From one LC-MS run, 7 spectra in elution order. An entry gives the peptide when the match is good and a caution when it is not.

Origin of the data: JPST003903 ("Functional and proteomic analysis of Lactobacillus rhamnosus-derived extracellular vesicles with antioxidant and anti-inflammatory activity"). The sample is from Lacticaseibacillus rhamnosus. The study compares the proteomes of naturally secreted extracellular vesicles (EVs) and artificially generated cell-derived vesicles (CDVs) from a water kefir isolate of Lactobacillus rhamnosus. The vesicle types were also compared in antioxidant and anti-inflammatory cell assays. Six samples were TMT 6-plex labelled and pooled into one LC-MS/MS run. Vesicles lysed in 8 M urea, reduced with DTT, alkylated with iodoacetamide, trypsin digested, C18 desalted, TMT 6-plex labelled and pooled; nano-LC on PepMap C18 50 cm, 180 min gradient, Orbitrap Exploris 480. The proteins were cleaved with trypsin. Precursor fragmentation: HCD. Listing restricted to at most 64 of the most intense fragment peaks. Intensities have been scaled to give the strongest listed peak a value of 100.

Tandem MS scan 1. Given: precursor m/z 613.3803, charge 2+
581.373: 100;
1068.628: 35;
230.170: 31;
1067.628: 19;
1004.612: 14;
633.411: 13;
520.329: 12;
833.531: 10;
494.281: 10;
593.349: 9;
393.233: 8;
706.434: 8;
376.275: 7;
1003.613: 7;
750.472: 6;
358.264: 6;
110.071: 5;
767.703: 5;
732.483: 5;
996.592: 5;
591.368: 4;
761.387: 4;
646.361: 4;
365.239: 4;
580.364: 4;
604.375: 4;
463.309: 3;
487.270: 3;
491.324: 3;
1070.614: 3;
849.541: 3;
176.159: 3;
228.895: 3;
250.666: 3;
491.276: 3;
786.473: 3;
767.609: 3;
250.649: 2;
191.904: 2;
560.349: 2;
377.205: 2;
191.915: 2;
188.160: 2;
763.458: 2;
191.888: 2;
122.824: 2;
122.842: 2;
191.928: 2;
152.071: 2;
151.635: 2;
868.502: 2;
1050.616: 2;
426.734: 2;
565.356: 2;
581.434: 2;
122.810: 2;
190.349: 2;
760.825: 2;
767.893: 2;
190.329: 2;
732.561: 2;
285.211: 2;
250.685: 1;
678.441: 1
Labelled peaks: 376.275 = y1 +K(+229.16) | 463.309 = y2 +S | 520.329 = y3 +G | 633.411 = y4 +L | 732.483 = y5 +V | 833.531 = y6 +T | 393.233 = b1 +(+229.16)-Y | 494.281 = b2 +T | 593.349 = b3 +V | 706.434 = b4 +L | 763.458 = b5 +G | 358.264 = y1-H2O | 365.239 = a1 | 565.356 = a3 | 678.441 = a4 | 604.375 = precursor-H2O++ | 230.170 = intact tag
Plausible peptides:
1. (+229.16)-YTVLGSK(+229.16): 99%
Modified residues: a TMT 6/10/11-plex tag on the N-terminus and a TMT 6/10/11-plex tag on K7
Monoisotopic mass: 1224.7484 Da
Precursor mass error: -1.9 ppm
Share of listed intensity explained: 32%
Bond coverage: 6 of 6

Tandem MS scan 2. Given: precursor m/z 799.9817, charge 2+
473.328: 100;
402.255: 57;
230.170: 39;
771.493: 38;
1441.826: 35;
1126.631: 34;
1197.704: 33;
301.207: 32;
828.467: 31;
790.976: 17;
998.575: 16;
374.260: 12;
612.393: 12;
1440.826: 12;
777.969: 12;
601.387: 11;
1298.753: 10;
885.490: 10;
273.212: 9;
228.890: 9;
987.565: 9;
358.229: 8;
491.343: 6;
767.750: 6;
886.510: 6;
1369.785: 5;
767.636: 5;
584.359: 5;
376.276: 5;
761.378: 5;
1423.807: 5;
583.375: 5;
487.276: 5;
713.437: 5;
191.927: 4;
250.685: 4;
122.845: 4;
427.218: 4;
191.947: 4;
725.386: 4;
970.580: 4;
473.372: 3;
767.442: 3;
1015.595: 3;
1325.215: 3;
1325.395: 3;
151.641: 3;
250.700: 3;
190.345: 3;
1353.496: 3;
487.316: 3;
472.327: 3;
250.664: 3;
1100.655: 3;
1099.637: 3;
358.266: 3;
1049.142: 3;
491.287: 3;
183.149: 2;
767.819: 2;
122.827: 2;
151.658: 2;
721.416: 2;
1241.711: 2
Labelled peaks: 376.276 = y1 +K(+229.16) | 473.328 = y2 +P | 601.387 = y3 +Q | 771.493 = y5 +GL | 987.565 = y7 +TD | 1100.655 = y8 +I | 1197.704 = y9 +P | 1298.753 = y10 +T | 301.207 = b1 +(+229.16)-A | 402.255 = b2 +T | 612.393 = b4 +PI | 713.437 = b5 +T | 828.467 = b6 +D | 885.490 = b7 +G | 998.575 = b8 +L | 1126.631 = b9 +Q | 358.266 = y1-H2O | 583.375 = y3-H2O | 584.359 = y3-NH3 | 273.212 = a1 | 374.260 = a2 | 970.580 = a8 | 790.976 = precursor-H2O++ | 427.218 = internal PITD | 230.170 = intact tag
Plausible peptides:
1. (+229.16)-ATPITDGLQPK(+229.16): 99%
Modified residues: a TMT 6/10/11-plex tag on the N-terminus and a TMT 6/10/11-plex tag on K11
Monoisotopic mass: 1597.9445 Da
Precursor mass error: +2.7 ppm
Share of listed intensity explained: 72%
Bond coverage: 10 of 10

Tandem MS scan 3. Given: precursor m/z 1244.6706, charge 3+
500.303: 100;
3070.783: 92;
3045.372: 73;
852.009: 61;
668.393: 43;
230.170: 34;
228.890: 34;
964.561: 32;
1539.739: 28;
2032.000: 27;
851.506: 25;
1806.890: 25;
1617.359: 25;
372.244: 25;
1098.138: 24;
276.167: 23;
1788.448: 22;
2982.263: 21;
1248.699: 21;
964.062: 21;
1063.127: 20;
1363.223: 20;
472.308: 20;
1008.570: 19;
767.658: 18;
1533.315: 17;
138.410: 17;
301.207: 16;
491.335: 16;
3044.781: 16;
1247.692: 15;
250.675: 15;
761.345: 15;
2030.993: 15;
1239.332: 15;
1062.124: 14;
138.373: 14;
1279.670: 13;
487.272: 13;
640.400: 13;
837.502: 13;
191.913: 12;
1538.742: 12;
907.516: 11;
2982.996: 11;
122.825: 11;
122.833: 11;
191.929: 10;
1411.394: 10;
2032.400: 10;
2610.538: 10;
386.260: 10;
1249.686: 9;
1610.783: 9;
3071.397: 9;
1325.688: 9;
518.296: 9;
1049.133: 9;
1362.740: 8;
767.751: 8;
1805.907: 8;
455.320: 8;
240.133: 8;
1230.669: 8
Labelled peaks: 276.167 = y2 +TR | 518.296 = y4 +LE | 1538.742 = y14 | 1805.907 = y17 +PVA | 2030.993 = y19 +PQ | 301.207 = b1 +(+229.16)-A | 372.244 = b2 +A | 500.303 = b3 +Q | 668.393 = b5 +PA | 907.516 = b8 +PAA | 1008.570 = b9 +T | 1247.692 = b12 +PAA | 851.506 = b14++ +PK(+229.16) | 964.062 = b16++ +PQ | 1062.124 = b18++ +PV | 1230.669 = b12-NH3 | 472.308 = a3 | 640.400 = a5 | 240.133 = internal APA | 230.170 = intact tag | 964.561 = b16++ iso1 | 1248.699 = b12 iso1 | 2032.000 = y19 iso1
Plausible peptides:
1. (+229.16)-AAQPAPAATPAAPK(+229.16)PQPVAPYVSTGSEAELETR: 90%
Modified residues: a TMT 6/10/11-plex tag on the N-terminus and a TMT 6/10/11-plex tag on K14
Monoisotopic mass: 3730.9936 Da
Precursor mass error: -1.0 ppm
Share of listed intensity explained: 40%
Bond coverage: 13 of 32

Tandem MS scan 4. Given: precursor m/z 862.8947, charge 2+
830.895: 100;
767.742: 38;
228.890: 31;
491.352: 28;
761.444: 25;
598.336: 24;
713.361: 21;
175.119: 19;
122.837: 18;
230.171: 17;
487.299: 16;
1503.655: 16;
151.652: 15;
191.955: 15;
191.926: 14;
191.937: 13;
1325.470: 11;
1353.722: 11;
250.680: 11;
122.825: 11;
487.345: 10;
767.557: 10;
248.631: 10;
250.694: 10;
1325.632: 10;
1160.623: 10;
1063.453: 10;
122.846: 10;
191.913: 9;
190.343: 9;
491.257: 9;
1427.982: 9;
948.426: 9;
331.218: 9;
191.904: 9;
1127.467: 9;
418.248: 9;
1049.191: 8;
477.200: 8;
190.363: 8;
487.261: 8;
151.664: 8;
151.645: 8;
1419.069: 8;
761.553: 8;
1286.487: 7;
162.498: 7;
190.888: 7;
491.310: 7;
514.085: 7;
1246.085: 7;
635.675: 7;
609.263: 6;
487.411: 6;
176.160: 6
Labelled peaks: 175.119 = y1 +R | 598.336 = y4 +YIF | 713.361 = y5 +D | 331.218 = b1 +(+229.16)-T | 418.248 = b2 +S | 1127.467 = b8 | 948.426 = b7-CH4SO | 1063.453 = b8-CH4SO | 830.895 = precursor-CH4SO++ | 230.171 = intact tag
Plausible peptides:
1. (+229.16)-TSSM(+15.99)NMDDYIFR: 60%
2. (+229.16)-TSSMNM(+15.99)DDYIFR: 30%
The fragments leave the site open.
Source protein: Transcription termination/antitermination protein NusG (nusG, A0A0D6U5L6)
Species: Lacticaseibacillus rhamnosus

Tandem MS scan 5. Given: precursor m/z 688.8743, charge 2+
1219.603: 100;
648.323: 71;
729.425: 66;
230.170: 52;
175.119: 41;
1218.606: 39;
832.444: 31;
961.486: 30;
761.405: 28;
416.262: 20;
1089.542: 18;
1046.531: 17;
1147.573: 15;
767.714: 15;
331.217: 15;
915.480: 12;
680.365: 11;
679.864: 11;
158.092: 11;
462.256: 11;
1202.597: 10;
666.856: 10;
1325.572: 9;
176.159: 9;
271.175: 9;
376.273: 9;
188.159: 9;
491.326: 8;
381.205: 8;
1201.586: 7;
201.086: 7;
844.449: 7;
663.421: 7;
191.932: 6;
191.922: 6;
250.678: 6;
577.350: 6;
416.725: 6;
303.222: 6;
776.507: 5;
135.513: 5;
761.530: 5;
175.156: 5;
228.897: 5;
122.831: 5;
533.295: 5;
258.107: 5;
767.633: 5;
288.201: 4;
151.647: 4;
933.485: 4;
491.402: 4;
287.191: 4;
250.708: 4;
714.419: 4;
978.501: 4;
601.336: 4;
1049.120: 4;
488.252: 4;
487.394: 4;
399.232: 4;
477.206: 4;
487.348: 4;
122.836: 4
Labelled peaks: 175.119 = y1 +R | 288.201 = y2 +I | 416.262 = y3 +Q | 729.425 = y6 +LAE | 844.449 = y7 +D | 915.480 = y8 +A | 1046.531 = y9 +M | 331.217 = b1 +(+229.16)-T | 462.256 = b2 +M | 533.295 = b3 +A | 648.323 = b4 +D | 761.405 = b5 +L | 832.444 = b6 +A | 961.486 = b7 +E | 1089.542 = b8 +Q | 158.092 = y1-NH3 | 271.175 = y2-NH3 | 399.232 = y3-NH3 | 303.222 = a1 | 933.485 = a7 | 679.864 = precursor-H2O++ | 680.365 = precursor-NH3++ | 201.086 = internal AE | 258.107 = internal EQ | 230.170 = intact tag
Plausible peptides:
1. (+229.16)-TMADLAEQIR: 99%
Modified residues: a TMT 6/10/11-plex tag on the N-terminus
Monoisotopic mass: 1375.7332 Da
Precursor mass error: +0.6 ppm
Share of listed intensity explained: 57%
Bond coverage: 9 of 9
Probably co-isolated: (+229.16)-EELISSIK(+229.16), charge 2, m/z 688.92; its peaks: 376.273 = y1 | 488.252 = b2 | 601.336 = b3 | 663.421 = y4 | 714.419 = b4 | 776.507 = y5

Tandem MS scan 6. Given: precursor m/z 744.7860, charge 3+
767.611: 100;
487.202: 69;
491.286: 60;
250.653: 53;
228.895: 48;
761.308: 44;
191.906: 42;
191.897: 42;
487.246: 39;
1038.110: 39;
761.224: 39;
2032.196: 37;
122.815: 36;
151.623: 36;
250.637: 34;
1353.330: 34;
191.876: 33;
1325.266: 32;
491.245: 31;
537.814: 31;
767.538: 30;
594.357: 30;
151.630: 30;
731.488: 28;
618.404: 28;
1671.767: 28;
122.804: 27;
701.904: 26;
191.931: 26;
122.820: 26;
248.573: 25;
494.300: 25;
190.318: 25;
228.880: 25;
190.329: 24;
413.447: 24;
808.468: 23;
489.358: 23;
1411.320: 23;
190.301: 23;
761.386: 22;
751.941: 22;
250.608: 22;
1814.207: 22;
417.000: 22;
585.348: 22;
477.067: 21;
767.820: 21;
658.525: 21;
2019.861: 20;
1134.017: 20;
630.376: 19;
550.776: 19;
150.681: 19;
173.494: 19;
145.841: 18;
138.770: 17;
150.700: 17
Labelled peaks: 489.358 = y2 +LK(+229.16) | 618.404 = y3 +E | 731.488 = y4 +L | 494.300 = b5++ | 537.814 = b6++ +S | 594.357 = b7++ +L | 701.904 = b10++ +AGS | 585.348 = b7-H2O++
Plausible peptides:
1. (+229.16)-LK(+229.16)DGDSLAGSVLELK(+229.16): 90%
Modified residues: a TMT 6/10/11-plex tag on the N-terminus, a TMT 6/10/11-plex tag on K2 and a TMT 6/10/11-plex tag on K15
Monoisotopic mass: 2231.3345 Da
Precursor mass error: +0.7 ppm
Share of listed intensity explained: 12%
Bond coverage: 7 of 14

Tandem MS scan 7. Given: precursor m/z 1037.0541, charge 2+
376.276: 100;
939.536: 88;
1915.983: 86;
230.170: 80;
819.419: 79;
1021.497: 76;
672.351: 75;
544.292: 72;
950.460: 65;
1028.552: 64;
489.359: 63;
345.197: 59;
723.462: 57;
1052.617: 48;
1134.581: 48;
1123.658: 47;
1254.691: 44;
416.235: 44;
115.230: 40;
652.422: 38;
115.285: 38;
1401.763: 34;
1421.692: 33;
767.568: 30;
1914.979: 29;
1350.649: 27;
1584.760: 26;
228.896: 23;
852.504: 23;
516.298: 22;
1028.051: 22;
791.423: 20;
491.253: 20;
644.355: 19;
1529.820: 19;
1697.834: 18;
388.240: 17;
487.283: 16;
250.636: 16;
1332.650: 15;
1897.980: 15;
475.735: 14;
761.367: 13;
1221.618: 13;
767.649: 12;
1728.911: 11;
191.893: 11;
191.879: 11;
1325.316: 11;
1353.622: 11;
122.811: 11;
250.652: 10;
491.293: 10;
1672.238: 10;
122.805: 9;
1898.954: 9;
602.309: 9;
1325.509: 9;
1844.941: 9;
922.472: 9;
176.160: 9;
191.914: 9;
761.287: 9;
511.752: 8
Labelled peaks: 376.276 = y1 +K(+229.16) | 489.359 = y2 +L | 652.422 = y3 +Y | 723.462 = y4 +A | 852.504 = y5 +E | 939.536 = y6 +S | 1052.617 = y7 +L | 1123.658 = y8 +A | 1254.691 = y9 +M | 1401.763 = y10 +F | 1529.820 = y11 +Q | 1728.911 = y13 +AQ | 345.197 = b1 +(+229.16)-D | 416.235 = b2 +A | 544.292 = b3 +Q | 672.351 = b4 +Q | 819.419 = b5 +F | 950.460 = b6 +M | 1021.497 = b7 +A | 1134.581 = b8 +L | 1221.618 = b9 +S | 1350.649 = b10 +E | 1421.692 = b11 +A | 1584.760 = b12 +Y | 1697.834 = b13 +L | 1332.650 = b10-H2O | 388.240 = a2 | 516.298 = a3 | 644.355 = a4 | 791.423 = a5 | 1028.051 = precursor-H2O++ | 1028.552 = precursor-NH3++ | 230.170 = intact tag
Plausible peptides:
1. (+229.16)-DAQQFMALSEAYLK(+229.16): 99%
Modified residues: a TMT 6/10/11-plex tag on the N-terminus and a TMT 6/10/11-plex tag on K14
Monoisotopic mass: 2072.1018 Da
Precursor mass error: -3.9 ppm
Share of listed intensity explained: 74%
Bond coverage: 13 of 13